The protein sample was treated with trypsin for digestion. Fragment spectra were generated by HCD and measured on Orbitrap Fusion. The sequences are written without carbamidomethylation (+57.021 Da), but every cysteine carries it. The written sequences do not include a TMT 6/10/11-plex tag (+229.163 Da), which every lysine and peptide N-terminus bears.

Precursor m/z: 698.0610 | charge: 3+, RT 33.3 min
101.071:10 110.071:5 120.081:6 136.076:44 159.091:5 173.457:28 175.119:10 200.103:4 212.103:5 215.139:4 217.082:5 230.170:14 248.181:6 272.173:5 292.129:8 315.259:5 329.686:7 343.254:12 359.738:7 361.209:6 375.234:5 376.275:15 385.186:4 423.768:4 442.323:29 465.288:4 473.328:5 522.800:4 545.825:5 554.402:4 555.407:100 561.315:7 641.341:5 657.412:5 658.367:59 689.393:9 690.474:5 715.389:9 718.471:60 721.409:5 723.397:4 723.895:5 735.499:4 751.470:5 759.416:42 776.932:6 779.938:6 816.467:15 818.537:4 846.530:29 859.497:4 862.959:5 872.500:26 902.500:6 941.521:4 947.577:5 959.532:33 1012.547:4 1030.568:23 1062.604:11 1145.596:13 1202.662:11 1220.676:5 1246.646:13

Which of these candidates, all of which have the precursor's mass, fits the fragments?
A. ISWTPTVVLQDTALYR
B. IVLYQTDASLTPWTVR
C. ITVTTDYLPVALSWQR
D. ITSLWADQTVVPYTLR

Option: B; peptide: IVLYQTDASLTPWTVR. In terms of matched b and y ions, the counts are 2 for A, 19 for B, 2 for C and 2 for D.

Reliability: 99%
Assigned peaks:
m/z 101.071: Imm-Q
m/z 136.076: Imm-Y
m/z 159.091: Imm-W
m/z 175.119: y1
m/z 215.139: int. LT
m/z 217.082: int. TD
m/z 230.170: intact tag
m/z 292.129: int. YQ
m/z 315.259: a1
m/z 329.686: y5^2+
m/z 343.254: b1
m/z 375.234: y3
m/z 385.186: int. TPW
m/z 442.323: b2
m/z 555.407: b3
m/z 561.315: y4
m/z 641.341: y5-17
m/z 658.367: y5
m/z 690.474: a4
m/z 718.471: b4
m/z 759.416: y6
m/z 818.537: a5
m/z 846.530: b5
m/z 872.500: y7
m/z 941.521: y8-18
m/z 947.577: b6
m/z 959.532: y8
m/z 1030.568: y9
m/z 1062.604: b7
m/z 1145.596: y10
m/z 1202.662: b9-18
m/z 1220.676: b9
m/z 1246.646: y11